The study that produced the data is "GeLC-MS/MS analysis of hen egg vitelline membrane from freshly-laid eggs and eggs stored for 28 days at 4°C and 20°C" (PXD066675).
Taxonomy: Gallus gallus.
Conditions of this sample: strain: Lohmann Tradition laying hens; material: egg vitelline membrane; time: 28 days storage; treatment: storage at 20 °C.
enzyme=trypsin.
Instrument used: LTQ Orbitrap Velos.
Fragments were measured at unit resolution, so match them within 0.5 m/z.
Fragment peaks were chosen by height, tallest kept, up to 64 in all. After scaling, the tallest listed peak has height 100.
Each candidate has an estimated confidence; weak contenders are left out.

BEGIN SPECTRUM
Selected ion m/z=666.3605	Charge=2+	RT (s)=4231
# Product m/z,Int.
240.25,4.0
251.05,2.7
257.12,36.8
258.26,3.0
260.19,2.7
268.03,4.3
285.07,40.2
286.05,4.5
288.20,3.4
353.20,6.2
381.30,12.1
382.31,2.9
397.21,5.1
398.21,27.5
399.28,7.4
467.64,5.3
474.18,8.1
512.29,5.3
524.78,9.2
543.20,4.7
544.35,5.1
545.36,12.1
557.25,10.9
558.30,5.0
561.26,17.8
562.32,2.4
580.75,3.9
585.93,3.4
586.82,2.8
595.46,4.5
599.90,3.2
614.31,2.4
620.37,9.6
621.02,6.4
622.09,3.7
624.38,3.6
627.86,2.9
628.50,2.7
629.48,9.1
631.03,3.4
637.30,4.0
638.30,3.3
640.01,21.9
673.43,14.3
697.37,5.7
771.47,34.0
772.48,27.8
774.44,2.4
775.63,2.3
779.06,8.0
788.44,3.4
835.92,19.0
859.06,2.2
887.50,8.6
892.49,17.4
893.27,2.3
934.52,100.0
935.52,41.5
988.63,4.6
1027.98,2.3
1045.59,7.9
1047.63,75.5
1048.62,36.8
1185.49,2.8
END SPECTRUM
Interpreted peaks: 260.19 y2 +LK | 397.21 y3 +H | 557.25 y4 +C[Carbamidomethyl] | 771.47 y6 +IT | 934.52 y7 +Y | 1047.63 y8 +I | 524.78 y8^2 | 285.07 b2 +[Carbamidomethyl]-NL | 398.21 b3 +I | 561.26 b4 +Y | 1185.49 b9 | 381.30 b3-NH3 | 543.20 b4-H2O | 544.35 b4-NH3 | 257.12 a2 | 382.31 b3-NH3 isotope | 399.28 b3 isotope | 558.30 y4 isotope | 562.32 b4 isotope | 1048.62 y8 isotope
Best candidate: [Carbamidomethyl]-NLIYITC[Carbamidomethyl]HLK
Reliability: likely, 70%
Lower-ranked matches: none close
Precursor neutral mass: 1330.706 Da